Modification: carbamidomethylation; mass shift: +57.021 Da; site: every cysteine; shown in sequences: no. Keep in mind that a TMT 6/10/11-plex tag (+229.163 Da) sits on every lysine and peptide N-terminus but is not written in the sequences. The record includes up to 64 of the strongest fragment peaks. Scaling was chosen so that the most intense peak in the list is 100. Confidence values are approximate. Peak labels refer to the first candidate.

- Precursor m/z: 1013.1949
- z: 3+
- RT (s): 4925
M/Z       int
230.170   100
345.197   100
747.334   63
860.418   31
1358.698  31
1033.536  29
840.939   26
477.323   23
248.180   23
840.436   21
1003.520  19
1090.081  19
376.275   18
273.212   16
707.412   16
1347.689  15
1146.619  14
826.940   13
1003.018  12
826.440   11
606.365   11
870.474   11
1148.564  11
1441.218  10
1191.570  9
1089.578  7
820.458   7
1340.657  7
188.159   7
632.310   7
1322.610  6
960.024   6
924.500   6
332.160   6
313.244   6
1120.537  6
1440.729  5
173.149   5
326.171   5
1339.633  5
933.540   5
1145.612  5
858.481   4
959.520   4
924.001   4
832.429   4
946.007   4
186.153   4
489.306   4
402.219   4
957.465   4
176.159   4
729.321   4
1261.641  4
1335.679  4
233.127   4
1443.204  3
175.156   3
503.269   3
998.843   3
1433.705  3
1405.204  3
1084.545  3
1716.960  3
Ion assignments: y1 +K = 376.275; y2 +T = 477.323; y3 +E = 606.365; y4 +T = 707.412; y5 +Y = 870.474; y6 +Y = 1033.536; y7 +D = 1148.564; y8 +I = 1261.641; y9 +P = 1358.698; y10(2+) +K = 858.481; y11(2+) +M = 924.001; y12(2+) +A = 959.520; y14(2+) +PY = 1089.578; b1 +N[Deamidated] = 345.197; b2 +G = 402.219; b3 +T = 503.269; b4 +E = 632.310; b5 +D = 747.334; b6 +L = 860.418; b7 +P = 957.465; b8 +Y = 1120.537; b9 +A = 1191.570; b10 +M = 1322.610; b11(2+) +K = 840.436; b14(2+) +PID = 1003.018; b15(2+) +Y = 1084.545; b5-18 = 729.321; internal DLP = 326.171; internal PYA = 332.160; internal MK = 489.306; internal PYAMK = 820.458; tag ion = 230.170; b11(2+) iso1 = 840.939; y11(2+) iso1 = 924.500; y12(2+) iso1 = 960.024; b14(2+) iso1 = 1003.520; y14(2+) iso1 = 1090.081
Assignment: N[Deamidated]GTEDLPYAMKPIDYYTETK
Confidence: very strong
Theoretical neutral mass: 3036.5610 Da
Backbone bonds with an ion: 19 of 19
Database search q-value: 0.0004
Precursor neutral mass: 3036.563 Da

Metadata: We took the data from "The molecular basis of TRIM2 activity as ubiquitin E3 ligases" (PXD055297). The study's record names Homo sapiens and Mus musculus. Conditions of this sample: method: TMT isobaric labelling, high pH reversed-phase fractionation, nanoLC-MS/MS DDA; fraction: fraction 11. Enzymatic digestion was performed using trypsin. For these spectra the fragmentation method was HCD.